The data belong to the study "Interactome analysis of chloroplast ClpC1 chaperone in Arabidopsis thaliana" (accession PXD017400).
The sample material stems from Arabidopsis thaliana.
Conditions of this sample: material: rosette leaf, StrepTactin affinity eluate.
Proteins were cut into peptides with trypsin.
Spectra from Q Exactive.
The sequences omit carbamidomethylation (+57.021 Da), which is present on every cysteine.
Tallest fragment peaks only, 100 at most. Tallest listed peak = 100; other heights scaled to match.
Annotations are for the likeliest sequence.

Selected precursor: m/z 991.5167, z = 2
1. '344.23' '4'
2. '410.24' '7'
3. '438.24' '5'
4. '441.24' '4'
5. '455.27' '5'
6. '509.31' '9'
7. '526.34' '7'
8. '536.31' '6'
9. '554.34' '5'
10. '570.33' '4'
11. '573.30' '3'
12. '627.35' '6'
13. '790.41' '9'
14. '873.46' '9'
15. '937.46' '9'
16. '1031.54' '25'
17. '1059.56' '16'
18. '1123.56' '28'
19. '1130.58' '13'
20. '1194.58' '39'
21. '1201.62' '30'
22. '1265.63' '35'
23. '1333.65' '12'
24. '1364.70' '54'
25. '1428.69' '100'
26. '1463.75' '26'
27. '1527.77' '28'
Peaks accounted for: 438.24 -> b5-NH3+, 455.27 -> b5+, 526.34 -> a6+, 554.34 -> b6+, 570.33 -> y4+, 627.35 -> y5+, 790.41 -> y6+, 873.46 -> y7-CH4SO+, 937.46 -> y7+, 1059.56 -> y9-CH4SO+, 1123.56 -> y9+, 1194.58 -> y10+, 1265.63 -> y11+, 1364.70 -> y12-CH4SO+, 1428.69 -> y12+, 1527.77 -> y13+
Hits:
1) LGVGQVYAASVM[Oxidation]YGYFLK (99%)
Mods: oxidation on M12 | Elemental formula: C94H140N20O25S | Calculated mass: 1981.0019 Da | Precursor error: +8.5 ppm | Matched intensity: 72% | Backbone bonds with an ion: 9 of 17 | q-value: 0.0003 | Neutral mass: 1981.019 Da